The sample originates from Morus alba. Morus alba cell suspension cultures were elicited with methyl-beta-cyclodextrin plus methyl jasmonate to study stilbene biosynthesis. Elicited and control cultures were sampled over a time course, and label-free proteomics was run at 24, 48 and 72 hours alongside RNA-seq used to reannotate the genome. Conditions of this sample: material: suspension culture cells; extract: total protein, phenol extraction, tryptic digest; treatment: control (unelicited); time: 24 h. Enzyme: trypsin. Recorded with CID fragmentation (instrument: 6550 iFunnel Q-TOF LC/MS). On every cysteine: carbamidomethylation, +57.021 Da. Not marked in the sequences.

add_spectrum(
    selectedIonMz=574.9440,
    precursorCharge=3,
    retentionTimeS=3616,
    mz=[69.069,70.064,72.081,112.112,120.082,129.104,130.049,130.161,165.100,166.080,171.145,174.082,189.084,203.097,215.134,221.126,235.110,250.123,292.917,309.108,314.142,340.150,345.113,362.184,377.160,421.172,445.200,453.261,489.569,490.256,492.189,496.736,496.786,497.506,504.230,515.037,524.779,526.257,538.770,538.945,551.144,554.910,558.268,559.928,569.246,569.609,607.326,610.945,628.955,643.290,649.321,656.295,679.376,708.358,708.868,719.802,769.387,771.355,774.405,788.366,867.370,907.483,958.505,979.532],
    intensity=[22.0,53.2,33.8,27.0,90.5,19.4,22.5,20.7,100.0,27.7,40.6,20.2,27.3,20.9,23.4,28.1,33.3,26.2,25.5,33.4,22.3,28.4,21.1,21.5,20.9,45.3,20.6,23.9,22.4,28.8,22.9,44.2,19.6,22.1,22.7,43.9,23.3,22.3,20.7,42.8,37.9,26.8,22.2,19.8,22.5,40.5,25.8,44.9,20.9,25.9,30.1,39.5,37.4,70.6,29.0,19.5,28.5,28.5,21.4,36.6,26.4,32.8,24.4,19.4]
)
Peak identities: 656.295 (y5+); 769.387 (y6+); 979.532 (y8+); 490.256 (y8++); 607.326 (y10++); 708.358 (y12++); 788.366 (y13++); 524.779 (y9-H2O++); 649.321 (y11-NH3++); 492.189 (b4-H2O+); 70.064 (P immonium); 120.082 (F immonium)
Proposed peptide: FCTTFSPLLEENHK
Confidence: 0.90
Runners-up: n/a
Monoisotopic mass: 1721.8083 Da
Intensity explained: 24%
Cleavages seen: 6 of 13
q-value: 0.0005
Residues the ladder does not order: F5-S6, P7-L8, E10-K14